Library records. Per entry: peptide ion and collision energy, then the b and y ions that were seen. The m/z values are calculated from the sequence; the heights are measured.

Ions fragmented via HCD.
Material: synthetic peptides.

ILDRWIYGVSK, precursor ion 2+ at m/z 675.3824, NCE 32
    (147.113 350) y1
    (227.175 50) b2
    (234.145 999) y2
    (277.153 20) y5(2+)
    (333.213 80) y3
    (342.695 10) b5(2+)
    (390.235 240) y4
    (480.769 10) b7(2+)
    (498.303 110) b4
    (504.785 130) y8(2+)
    (509.279 50) b8(2+)
    (553.298 180) y5
    (562.298 30) y9(2+)
    (602.330 20) b10(2+)
    (618.840 80) y10(2+)
    (666.382 140) y6
    (684.383 100) b5
    (797.467 260) b6
    (852.461 40) y7
    (960.530 230) b7
    (1008.562 20) y8
    (1017.552 709) b8
    (1116.620 579) b9
    (1123.589 90) y9
    (1203.652 180) b10
    (1236.674 50) y10

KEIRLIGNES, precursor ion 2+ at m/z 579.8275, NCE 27
    (106.050 50) y1
    (235.092 100) y2
    (258.145 30) b2
    (349.135 40) y3
    (371.229 30) b3
    (377.253 40) b6(2+)
    (405.763 20) b7(2+)
    (406.157 90) y4
    (462.785 180) b8(2+)
    (527.306 999) b9(2+)
    (632.325 20) y6
    (640.414 80) b5
    (753.498 330) b6
    (788.426 70) y7
    (810.520 90) b7
    (901.510 230) y8
    (924.562 190) b8
    (1030.553 270) y9
    (1053.605 40) b9

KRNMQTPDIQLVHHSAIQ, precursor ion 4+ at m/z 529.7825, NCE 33
    (147.076 999) y1
    (260.160 120) y2
    (265.647 10) b4(2+)
    (329.676 20) b5(2+)
    (380.200 110) b6(2+)
    (428.727 20) b7(2+)
    (486.240 300) b8(2+)
    (521.280 50) b13(3+)
    (542.782 130) b9(2+)
    (555.289 20) y5
    (566.967 100) b14(3+)
    (573.325 20) y10(2+)
    (595.977 290) b15(3+)
    (606.811 150) b10(2+)
    (619.656 240) b16(3+)
    (657.351 30) b17(3+)
    (658.345 50) b5
    (663.353 70) b11(2+)
    (679.365 20) y12(2+)
    (692.347 30) y6
    (712.888 30) b12(2+)
    (729.889 10) y13(2+)
    (759.393 70) b6
    (781.417 80) b13(2+)
    (791.416 10) y7
    (849.946 20) b14(2+)
    (893.462 20) b15(2+)
    (904.500 10) y8
    (928.981 70) b16(2+)
    (971.473 30) b8